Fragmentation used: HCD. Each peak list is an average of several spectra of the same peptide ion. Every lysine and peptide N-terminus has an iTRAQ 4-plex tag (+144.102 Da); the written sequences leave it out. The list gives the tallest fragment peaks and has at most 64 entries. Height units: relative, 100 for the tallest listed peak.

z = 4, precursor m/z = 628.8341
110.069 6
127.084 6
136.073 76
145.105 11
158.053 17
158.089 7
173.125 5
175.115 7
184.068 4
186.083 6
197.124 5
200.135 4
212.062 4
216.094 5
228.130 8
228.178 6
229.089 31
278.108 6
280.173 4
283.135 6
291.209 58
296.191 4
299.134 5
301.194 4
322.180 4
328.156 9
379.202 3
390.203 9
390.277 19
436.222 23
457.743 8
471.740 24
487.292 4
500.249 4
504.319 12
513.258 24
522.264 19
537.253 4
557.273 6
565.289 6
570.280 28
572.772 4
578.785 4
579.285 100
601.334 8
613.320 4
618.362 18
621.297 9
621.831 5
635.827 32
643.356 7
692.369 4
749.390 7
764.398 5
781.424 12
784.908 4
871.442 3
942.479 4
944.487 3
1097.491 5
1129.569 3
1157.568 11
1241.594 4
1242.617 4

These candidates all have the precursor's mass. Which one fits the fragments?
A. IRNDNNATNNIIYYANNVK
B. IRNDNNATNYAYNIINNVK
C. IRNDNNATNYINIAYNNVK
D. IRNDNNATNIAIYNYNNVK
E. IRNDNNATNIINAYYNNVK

Answer: E
The number of matched b and y ions is 15 for A, 14 for B, 15 for C, 18 for D and 23 for E.

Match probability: 99%
Interpreted peaks: 291.209 [y1] | 390.277 [y2] | 504.319 [y3] | 618.362 [y4] | 781.424 [y5] | 944.487 [y6] | 1129.569 [y8] | 565.289 [y8^2] | 621.831 [y9^2] | 643.356 [b4] | 322.180 [b4^2] | 379.202 [b5^2] | 871.442 [b6] | 436.222 [b6^2] | 942.479 [b7] | 471.740 [b7^2] | 522.264 [b8^2] | 1157.568 [b9] | 579.285 [b9^2] | 635.827 [b10^2] | 692.369 [b11^2] | 749.390 [b12^2] | 784.908 [b13^2] | 487.292 [y3-17] | 601.334 [y4-17] | 764.398 [y5-17] | 613.320 [y9-17^2] | 513.258 [b8-18^2] | 570.280 [b9-18^2] | 158.089 [int. NA-28] | 186.083 [int. NA] | 200.135 [int. NI-28] | 216.094 [int. TN] | 228.130 [int. NI] | 229.089 [int. NN] | 278.108 [int. YN] | 328.156 [int. NNV] | 136.073 [imm. Y] | 145.105 [tag ion]